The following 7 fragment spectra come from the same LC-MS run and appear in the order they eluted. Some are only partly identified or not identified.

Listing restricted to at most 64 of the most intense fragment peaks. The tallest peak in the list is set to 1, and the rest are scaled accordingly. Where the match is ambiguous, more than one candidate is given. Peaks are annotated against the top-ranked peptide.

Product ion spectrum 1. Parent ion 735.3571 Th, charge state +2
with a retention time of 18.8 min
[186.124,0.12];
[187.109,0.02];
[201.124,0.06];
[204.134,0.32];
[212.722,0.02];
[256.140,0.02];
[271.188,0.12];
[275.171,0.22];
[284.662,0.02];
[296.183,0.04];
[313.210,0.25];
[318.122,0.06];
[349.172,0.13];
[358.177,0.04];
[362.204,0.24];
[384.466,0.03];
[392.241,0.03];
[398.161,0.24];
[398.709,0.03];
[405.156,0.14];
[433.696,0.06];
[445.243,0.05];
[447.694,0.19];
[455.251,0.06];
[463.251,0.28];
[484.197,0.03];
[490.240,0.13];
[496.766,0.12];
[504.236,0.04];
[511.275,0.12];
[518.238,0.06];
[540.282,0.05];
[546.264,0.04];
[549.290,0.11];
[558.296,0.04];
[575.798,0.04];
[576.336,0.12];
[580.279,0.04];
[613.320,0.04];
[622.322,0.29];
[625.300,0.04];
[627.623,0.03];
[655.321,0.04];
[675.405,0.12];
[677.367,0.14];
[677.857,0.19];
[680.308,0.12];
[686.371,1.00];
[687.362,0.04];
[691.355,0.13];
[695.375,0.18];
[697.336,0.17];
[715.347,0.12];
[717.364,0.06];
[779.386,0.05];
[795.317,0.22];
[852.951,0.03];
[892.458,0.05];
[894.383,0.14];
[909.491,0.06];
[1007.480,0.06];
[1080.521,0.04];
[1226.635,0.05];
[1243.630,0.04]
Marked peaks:
204.134,y2 +GK
275.171,y3 +A
362.204,y4 +S
463.251,y5 +T
576.336,y6 +I
675.405,y7 +V
313.210,b2 +RR
795.317,b6
398.161,b6^2
894.383,b7 +V
447.694,b7^2
504.236,b8^2 +I
186.124,y2-H2O
187.109,y2-NH3
445.243,y5-H2O
296.183,b2-NH3
511.275,b4-H3PO4
697.336,b6-H3PO4
349.172,b6-H3PO4^2
398.709,b7-H3PO4^2
909.491,b8-H3PO4
455.251,b8-H3PO4^2
549.290,b10-H3PO4^2
613.320,b12-H3PO4^2
686.371,parent-H3PO4^2
Likeliest peptide: RRES[Phospho]ADVITSAGK (confident)
Monoisotopic mass: 1468.7035 Da; Intensity explained: 60%; Bonds covered: 7 of 12; Observed mass: 1468.700 Da

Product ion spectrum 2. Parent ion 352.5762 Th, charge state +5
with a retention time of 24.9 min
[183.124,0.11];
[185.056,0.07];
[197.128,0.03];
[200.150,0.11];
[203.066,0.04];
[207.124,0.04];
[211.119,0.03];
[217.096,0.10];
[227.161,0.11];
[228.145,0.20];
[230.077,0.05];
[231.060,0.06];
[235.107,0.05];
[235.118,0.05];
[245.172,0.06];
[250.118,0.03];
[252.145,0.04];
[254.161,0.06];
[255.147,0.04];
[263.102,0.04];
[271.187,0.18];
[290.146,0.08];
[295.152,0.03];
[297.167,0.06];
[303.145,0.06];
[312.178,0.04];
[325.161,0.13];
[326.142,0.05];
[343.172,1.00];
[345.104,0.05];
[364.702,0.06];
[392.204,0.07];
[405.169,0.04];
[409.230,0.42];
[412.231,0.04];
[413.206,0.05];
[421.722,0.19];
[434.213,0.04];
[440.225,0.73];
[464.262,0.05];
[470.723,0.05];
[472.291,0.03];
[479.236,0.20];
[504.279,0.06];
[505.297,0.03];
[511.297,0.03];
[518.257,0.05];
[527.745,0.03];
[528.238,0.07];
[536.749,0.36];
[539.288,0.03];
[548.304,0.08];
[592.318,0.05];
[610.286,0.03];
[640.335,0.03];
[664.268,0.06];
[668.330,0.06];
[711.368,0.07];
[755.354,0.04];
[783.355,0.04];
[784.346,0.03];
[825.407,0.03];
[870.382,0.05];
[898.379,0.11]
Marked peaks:
312.178,y2 +HR
409.230,y3 +P
364.702,y5^2 +YR
421.722,y6^2 +N
479.236,y7^2 +D
536.749,y8^2 +D
610.286,y9^2 +F
228.145,b2 +RA
343.172,b3 +D
440.225,b4 +P
539.288,b5 +V
295.152,y2-NH3
392.204,y3-NH3
548.304,y4-NH3
711.368,y5-NH3
825.407,y6-NH3
413.206,y6-NH3^2
470.723,y7-NH3^2
527.745,y8-H2O^2
528.238,y8-NH3^2
211.119,b2-NH3
325.161,b3-H2O
326.142,b3-NH3
200.150,a2
412.231,a4
511.297,a5
197.128,int(PV)
203.066,int(DD-CO)
207.124,int(PH-CO)
230.077,int(DN)
231.060,int(DD)
235.107,int(FD-CO)
235.118,int(PH)
254.161,int(RP)
263.102,int(FD)
345.104,int(DDN)
434.213,int(NYR)
Likeliest peptide: RADPVFDDNYRPHR as its M+1 isotope (confident)
Monoisotopic mass: 1756.8394 Da; Intensity explained: 73%; Bonds covered: 10 of 13; Observed mass: 1757.845 Da (M+1 peak)

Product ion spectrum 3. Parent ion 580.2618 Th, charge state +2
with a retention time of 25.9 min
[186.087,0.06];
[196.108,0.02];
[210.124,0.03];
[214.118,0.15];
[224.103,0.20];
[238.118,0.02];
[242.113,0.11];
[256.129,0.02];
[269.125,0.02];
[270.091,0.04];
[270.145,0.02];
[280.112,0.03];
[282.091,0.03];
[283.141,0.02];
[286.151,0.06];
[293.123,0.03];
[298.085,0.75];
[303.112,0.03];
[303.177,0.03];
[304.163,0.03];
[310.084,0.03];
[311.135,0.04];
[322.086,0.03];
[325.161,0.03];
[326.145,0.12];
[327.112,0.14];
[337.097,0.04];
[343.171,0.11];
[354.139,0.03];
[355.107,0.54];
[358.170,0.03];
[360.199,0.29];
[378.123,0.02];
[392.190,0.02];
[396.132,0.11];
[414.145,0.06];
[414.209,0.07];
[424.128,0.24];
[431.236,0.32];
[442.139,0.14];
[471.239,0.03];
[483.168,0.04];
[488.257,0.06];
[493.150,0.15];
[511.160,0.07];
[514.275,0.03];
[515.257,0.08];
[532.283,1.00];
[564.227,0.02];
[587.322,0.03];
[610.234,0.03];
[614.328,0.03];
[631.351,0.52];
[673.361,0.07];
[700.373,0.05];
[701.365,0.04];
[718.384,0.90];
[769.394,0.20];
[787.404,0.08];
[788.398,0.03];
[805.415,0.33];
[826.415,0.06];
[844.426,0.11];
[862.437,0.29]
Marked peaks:
303.177,y2 +QR
360.199,y3 +G
431.236,y4 +A
532.283,y5 +T
631.351,y6 +V
718.384,y7 +S
805.415,y8 +S
862.437,y9 +G
298.085,b3 +C[Pyro-carbamidomethyl]GP
355.107,b4 +G
442.139,b5 +S
286.151,y2-NH3
343.171,y3-NH3
414.209,y4-NH3
514.275,y5-H2O
515.257,y5-NH3
614.328,y6-NH3
700.373,y7-H2O
787.404,y8-H2O
844.426,y9-H2O
471.239,y10-H2O^2
337.097,b4-H2O
424.128,b5-H2O
511.160,b6-H2O
610.234,b7-H2O
270.091,a3
327.112,a4
414.145,a5
186.087,int(GQ)
224.103,int(PGS-H2O)
242.113,int(PGS)
358.170,int(TAGQ)
Likeliest peptide: C[Pyro-carbamidomethyl]GPGSSVTAGQR (likely)
Observed mass: 1158.509 Da

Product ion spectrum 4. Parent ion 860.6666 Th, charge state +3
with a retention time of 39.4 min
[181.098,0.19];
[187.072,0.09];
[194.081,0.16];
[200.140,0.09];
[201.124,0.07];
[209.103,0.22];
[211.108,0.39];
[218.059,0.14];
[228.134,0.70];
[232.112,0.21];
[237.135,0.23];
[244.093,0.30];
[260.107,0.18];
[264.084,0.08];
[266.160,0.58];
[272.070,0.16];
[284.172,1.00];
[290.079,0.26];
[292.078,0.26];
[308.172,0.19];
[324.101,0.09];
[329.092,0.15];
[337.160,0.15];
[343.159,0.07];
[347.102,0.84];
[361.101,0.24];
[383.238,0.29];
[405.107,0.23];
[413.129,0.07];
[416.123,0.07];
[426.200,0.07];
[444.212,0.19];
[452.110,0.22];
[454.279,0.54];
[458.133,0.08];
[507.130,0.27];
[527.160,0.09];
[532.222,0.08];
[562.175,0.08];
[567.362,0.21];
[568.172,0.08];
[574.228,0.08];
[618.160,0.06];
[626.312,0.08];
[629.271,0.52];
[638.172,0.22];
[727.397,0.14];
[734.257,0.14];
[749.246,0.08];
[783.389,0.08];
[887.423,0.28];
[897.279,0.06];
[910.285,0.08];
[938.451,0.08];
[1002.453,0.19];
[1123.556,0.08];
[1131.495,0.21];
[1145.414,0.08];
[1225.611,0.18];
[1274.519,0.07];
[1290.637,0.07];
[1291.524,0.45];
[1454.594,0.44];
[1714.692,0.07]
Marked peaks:
284.172,y2 +HK
383.238,y3 +V
454.279,y4 +A
567.362,y5 +I
727.397,y6 +C[Carbamidomethyl]
887.423,y7 +C[Carbamidomethyl]
444.212,y7^2
1002.453,y8 +D
1131.495,y9 +E
1291.524,y10 +C[Carbamidomethyl]
1454.594,y11 +Y
228.134,b2 +VQ
574.228,b5 +C[Carbamidomethyl]GE
734.257,b6 +C[Carbamidomethyl]
266.160,y2-H2O
211.108,b2-NH3
200.140,a2
187.072,int(GE)
218.059,int(C[Carbamidomethyl]G)
232.112,int(C[Carbamidomethyl]V-CO)
237.135,int(VH)
260.107,int(C[Carbamidomethyl]V)
264.084,int(C[Carbamidomethyl]M-CO)
272.070,int(EC[Carbamidomethyl]-H2O)
290.079,int(EC[Carbamidomethyl])
292.078,int(C[Carbamidomethyl]M)
308.172,int(AVH)
324.101,int(YC[Carbamidomethyl])
329.092,int(C[Carbamidomethyl]GE-H2O)
347.102,int(C[Carbamidomethyl]GE)
405.107,int(C[Carbamidomethyl]ED)
452.110,int(C[Carbamidomethyl]MC[Carbamidomethyl])
507.130,int(C[Carbamidomethyl]GEC[Carbamidomethyl])
568.172,int(YC[Carbamidomethyl]ED)
Likeliest peptide: VQC[Carbamidomethyl]GEC[Carbamidomethyl]MC[Carbamidomethyl]VYC[Carbamidomethyl]EDC[Carbamidomethyl]C[Carbamidomethyl]IAVHK as its M+2 isotope (confident)
Monoisotopic mass: 2576.9707 Da; Intensity explained: 72%; Bonds covered: 13 of 19; Observed mass: 2578.978 Da (M+2 peak)

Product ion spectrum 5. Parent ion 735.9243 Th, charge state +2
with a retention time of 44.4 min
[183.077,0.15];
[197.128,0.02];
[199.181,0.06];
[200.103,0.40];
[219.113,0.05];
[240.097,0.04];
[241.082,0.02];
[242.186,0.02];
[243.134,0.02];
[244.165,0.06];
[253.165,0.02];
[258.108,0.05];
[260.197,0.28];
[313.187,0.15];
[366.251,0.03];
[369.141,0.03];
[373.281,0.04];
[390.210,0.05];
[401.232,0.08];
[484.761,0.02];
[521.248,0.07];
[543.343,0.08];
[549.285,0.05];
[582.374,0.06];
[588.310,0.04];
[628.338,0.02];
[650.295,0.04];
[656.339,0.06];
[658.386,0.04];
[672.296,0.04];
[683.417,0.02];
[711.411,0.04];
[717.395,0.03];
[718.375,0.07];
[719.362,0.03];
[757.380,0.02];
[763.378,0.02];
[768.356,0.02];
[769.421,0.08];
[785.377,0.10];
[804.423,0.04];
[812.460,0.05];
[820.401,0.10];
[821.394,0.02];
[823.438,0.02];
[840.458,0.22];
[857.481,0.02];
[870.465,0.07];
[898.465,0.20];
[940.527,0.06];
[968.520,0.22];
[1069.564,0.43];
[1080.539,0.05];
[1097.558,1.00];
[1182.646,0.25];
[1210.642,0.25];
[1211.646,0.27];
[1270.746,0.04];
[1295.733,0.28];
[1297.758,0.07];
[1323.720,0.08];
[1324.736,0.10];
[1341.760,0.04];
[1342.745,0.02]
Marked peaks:
260.197,y2 +LK
373.281,y3 +L
1270.746,y10
200.103,b2 +AQ
313.187,b3 +L
582.374,b5 +LR
711.411,b6 +E
840.458,b7 +E
968.520,b8 +Q
484.761,b8^2
1097.558,b9 +E
549.285,b9^2
1210.642,b10 +L
1323.720,b11 +L
242.186,y2-H2O
183.077,b2-NH3
823.438,b7-NH3
1080.539,b9-NH3
683.417,a6
812.460,a7
940.527,a8
1069.564,a9
1182.646,a10
1295.733,a11
240.097,int(EQ-H2O)
243.134,int(EL)
258.108,int(EQ)
1211.646,b10 isotope
Likeliest peptide: AQLLREEQELLK as its M+1 isotope (confident)
Monoisotopic mass: 1468.8249 Da; Intensity explained: 71%; Bonds covered: 9 of 11; Observed mass: 1469.834 Da (M+1 peak)

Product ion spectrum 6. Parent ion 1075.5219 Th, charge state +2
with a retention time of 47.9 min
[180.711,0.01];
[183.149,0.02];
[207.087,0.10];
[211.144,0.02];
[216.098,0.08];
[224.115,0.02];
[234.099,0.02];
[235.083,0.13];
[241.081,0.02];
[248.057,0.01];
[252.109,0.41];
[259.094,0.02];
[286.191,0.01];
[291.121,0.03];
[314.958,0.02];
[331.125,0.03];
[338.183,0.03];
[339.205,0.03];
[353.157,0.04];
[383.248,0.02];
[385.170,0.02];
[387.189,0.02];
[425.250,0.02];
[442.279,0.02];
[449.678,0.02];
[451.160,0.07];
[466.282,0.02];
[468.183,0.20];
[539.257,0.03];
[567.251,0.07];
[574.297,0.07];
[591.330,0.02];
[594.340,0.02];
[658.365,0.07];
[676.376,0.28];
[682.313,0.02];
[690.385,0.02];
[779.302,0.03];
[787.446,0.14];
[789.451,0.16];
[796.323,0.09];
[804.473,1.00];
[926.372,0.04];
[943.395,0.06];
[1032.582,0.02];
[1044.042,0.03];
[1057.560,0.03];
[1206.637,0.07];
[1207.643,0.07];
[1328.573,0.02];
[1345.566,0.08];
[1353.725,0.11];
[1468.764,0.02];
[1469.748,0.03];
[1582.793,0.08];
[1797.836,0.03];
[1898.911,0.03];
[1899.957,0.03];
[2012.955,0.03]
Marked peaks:
466.282,y3 +YRK
594.340,y4 +Q
804.473,y6 +PL
1032.582,y8 +ID
1206.637,y10 +SS
1353.725,y11 +F
1582.793,y13 +ND
252.109,b2 +HN
353.157,b3 +T
468.183,b4 +D
567.251,b5 +V
796.323,b7 +ND
943.395,b8 +F
1345.566,b12
286.191,y2-NH3
690.385,y5-NH3
787.446,y6-NH3
234.099,b2-H2O
235.083,b2-NH3
451.160,b4-NH3
779.302,b7-NH3
926.372,b8-NH3
224.115,a2
539.257,a5
183.149,int(PL-CO)
211.144,int(PL)
216.098,int(NT)
331.125,int(NTD)
339.205,int(PLQ)
658.365,int(PLQYR)
1207.643,y10 isotope
Likeliest peptide: HNTDVNDFSSIDPLQYRK as its M+1 isotope (confident)
Monoisotopic mass: 2148.0236 Da; Intensity explained: 73%; Bonds covered: 10 of 17; Observed mass: 2149.029 Da (M+1 peak)

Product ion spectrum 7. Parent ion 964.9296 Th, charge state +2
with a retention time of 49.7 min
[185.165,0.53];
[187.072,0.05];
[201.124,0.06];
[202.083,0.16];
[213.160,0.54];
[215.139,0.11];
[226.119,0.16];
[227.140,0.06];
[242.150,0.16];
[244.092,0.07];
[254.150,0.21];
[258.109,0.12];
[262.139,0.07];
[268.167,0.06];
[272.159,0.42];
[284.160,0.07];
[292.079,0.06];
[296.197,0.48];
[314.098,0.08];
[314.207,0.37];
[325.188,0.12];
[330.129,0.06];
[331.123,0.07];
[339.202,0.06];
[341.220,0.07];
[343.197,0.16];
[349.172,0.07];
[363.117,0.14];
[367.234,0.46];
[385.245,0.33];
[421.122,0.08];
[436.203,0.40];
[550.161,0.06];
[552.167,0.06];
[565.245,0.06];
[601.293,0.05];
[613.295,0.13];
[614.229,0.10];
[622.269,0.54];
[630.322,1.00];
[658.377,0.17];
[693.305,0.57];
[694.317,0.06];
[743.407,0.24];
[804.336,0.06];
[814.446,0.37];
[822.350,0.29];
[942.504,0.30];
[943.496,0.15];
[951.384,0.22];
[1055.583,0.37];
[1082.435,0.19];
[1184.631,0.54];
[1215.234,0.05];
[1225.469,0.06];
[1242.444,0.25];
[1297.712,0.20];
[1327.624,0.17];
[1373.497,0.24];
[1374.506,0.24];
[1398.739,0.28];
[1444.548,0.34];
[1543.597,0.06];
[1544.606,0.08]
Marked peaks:
262.139,y2 +DK
349.172,y3 +S
436.203,y4 +S
565.245,y5 +E
622.269,y6 +G
693.305,y7 +A
822.350,y8 +E
951.384,y9 +E
1082.435,y10 +M
1242.444,y11 +C[Carbamidomethyl]
1373.497,y12 +M
1444.548,y13 +A
1543.597,y14 +V
213.160,b2 +LV
314.207,b3 +T
385.245,b4 +A
804.336,y8-H2O
296.197,b3-H2O
367.234,b4-H2O
185.165,a2
187.072,int(GE)
201.124,int(VT)
242.150,int(AVA)
254.150,int(VTA-H2O)
258.109,int(EAG)
272.159,int(VTA)
292.079,int(MC[Carbamidomethyl])
330.129,int(EEA)
343.197,int(TAVA)
363.117,int(AMC[Carbamidomethyl])
421.122,int(C[Carbamidomethyl]ME)
550.161,int(C[Carbamidomethyl]MEE)
1374.506,y12 isotope
1544.606,y14 isotope
Likeliest peptide: LVTAVAMC[Carbamidomethyl]MEEAGESSDK as its M+1 isotope (confident)
Monoisotopic mass: 1926.8373 Da; Intensity explained: 60%; Bonds covered: 15 of 17; Observed mass: 1927.845 Da (M+1 peak)

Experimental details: The sample is from Leishmania mexicana MHOM/GT/2001/U1103. Sample conditions: strain: MHOM/GT/2001/U1103 Cas9 T7; material: flagellar skeletons (axonemes) of promastigotes; genotype: parental (Cas9 T7); extract: detergent- and salt-insoluble flagellar skeleton fraction. Proteolysis was carried out with trypsin. Instrument: Q Exactive, HCD.